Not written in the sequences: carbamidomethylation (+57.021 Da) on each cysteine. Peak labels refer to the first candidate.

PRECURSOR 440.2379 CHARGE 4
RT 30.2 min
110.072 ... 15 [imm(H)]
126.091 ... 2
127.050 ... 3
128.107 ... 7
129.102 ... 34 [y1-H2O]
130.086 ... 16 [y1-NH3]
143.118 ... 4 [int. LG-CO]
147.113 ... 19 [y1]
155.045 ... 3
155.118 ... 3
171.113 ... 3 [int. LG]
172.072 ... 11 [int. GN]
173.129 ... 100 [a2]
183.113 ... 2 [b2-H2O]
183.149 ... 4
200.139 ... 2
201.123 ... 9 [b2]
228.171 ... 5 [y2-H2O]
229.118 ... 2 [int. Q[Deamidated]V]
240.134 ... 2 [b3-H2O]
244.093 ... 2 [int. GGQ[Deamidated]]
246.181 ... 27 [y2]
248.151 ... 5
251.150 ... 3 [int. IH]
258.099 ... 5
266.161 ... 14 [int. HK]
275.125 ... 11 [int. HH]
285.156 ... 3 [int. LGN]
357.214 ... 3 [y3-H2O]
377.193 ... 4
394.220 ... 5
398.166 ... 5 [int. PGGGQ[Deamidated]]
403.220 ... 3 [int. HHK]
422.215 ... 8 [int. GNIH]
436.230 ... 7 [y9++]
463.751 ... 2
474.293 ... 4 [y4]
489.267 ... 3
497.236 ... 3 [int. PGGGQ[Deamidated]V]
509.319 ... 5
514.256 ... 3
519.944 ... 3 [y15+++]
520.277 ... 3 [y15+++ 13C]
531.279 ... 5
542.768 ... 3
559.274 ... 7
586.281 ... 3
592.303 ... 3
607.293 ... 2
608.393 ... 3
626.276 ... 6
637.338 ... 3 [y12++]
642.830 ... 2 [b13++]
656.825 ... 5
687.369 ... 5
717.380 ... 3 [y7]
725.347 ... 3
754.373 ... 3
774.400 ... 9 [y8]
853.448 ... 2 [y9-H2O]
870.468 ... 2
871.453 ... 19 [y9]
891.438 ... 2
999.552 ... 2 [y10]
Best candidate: SLGNIHHKPGGGQ[Deamidated]VEVK
Certainty: secure
Modified residues: deamidation on Q13
Elemental formula: C76H124N24O24
Monoisotopic mass: 1756.9220 Da
Matched intensity: 77%
Bond coverage: 9 of 16
Protein match: Microtubule-associated protein tau (MAPT, P10636)
Location: 641-657
Organism: Homo sapiens
Neutral mass: 1756.922 Da

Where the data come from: Derived from Homo sapiens. Fragmentation mode: HCD.